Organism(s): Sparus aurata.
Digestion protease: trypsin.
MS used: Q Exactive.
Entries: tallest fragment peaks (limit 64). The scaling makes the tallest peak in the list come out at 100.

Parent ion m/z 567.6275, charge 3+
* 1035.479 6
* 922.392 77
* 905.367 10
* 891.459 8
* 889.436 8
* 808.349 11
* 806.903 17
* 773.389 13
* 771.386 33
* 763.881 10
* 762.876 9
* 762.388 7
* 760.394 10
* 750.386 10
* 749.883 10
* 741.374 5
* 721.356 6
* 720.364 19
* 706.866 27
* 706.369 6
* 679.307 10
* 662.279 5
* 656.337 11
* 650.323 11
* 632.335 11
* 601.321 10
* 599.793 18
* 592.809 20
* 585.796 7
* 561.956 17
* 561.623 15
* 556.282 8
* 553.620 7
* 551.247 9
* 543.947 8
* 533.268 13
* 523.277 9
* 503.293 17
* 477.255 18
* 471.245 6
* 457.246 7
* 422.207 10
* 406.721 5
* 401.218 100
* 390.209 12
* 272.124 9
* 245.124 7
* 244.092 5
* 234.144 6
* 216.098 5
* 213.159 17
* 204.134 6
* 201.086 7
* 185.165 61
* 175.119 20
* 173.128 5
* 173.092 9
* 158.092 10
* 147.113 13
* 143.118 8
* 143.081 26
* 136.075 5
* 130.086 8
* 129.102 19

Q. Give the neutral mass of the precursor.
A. From (m/z − 1.00728) × 3 we get 1699.861 Da.

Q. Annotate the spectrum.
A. 175.119 is y(1), 390.209 is y(3), 503.293 is y(4), 632.335 is y(5), 760.394 is y(6), 889.436 is y(7), 523.277 is y(8)(2+), 601.321 is y(9)(2+), 477.255 is y(11)(3+), 543.947 is y(13)(3+), 143.081 is b(2), 272.124 is b(3), 656.337 is b(6), 406.721 is b(7)(2+), 471.245 is b(8)(2+), 599.793 is b(10)(2+), 720.364 is b(12)(2+), 763.881 is b(13)(2+), 158.092 is y(1)-17, 245.124 is y(2)-17, 592.809 is y(9)-17(2+), 650.323 is y(10)-17(2+), 706.369 is y(11)-18(2+), 706.866 is y(11)-17(2+), 771.386 is y(12)-17(2+), 806.903 is y(13)-17(2+), 561.623 is precursor-18(3+), 561.956 is precursor-17(3+)

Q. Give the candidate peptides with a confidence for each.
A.
* AAELDRREQEIQSR 99%